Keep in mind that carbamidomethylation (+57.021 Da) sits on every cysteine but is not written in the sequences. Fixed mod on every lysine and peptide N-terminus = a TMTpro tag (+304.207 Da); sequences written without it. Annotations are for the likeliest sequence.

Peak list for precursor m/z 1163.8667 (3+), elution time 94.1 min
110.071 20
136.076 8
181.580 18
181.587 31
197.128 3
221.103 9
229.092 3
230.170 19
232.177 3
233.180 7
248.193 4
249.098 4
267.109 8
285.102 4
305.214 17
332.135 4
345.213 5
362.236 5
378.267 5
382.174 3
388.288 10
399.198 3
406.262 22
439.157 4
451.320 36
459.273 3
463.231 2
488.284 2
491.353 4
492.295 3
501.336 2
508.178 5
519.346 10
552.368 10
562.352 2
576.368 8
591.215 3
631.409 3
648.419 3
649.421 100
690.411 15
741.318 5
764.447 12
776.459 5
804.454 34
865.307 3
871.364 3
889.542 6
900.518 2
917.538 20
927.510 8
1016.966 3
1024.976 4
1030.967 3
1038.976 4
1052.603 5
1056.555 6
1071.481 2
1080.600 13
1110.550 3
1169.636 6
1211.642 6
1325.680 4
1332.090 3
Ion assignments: 451.320 y1, 552.368 y2, 649.421 y3, 764.447 y4, 927.510 y5, 1056.555 y6, 1169.636 y7, 406.262 b1, 519.346 b2, 576.368 b3, 690.411 b4, 804.454 b5, 917.538 b6, 1080.600 b7, 1211.642 b8, 1325.680 b9, 631.409 y3-H2O, 501.336 b2-H2O, 900.518 b6-NH3, 378.267 a1, 491.353 a2, 776.459 a5, 889.542 a6, 1052.603 a7, 229.092 int. NN, 249.098 int. EH-H2O, 267.109 int. EH, 285.102 int. HM(ox), 399.198 int. LGNN, 439.157 int. GDEH, 110.071 imm(H), 136.076 imm(Y), 305.214 cleaved tag
Peptide candidates:
#1 TLGNNLYMNNES(ph)GDEHM(ox)LEYDPTK	0.99
Modifications: phosphorylation on S12 and oxidation on M17 | Mass error: +0.6 ppm | Share of listed intensity explained: 70% | Bonds covered: 16 of 23 | Organism: Plasmodium falciparum | Measured neutral mass: 3488.578 Da

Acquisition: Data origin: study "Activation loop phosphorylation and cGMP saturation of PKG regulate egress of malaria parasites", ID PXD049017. The material is from Plasmodium falciparum 3D7. Recorded for this sample: strain: 3D7; material: schizonts; treatment: compound 2 for 2 h then washout for 15 min; extract: phosphopeptides (SMOAC TiO2 and Fe-NTA), high pH reversed-phase fraction; tmt mix: PKG-GFP control, pkg T695A and pkg T695E lines (rapamycin treated), 3 biological x 2 technical replicates; fraction: 4. enzyme=trypsin. The measurements used Orbitrap Eclipse as the mass spectrometer and HCD for fragmentation.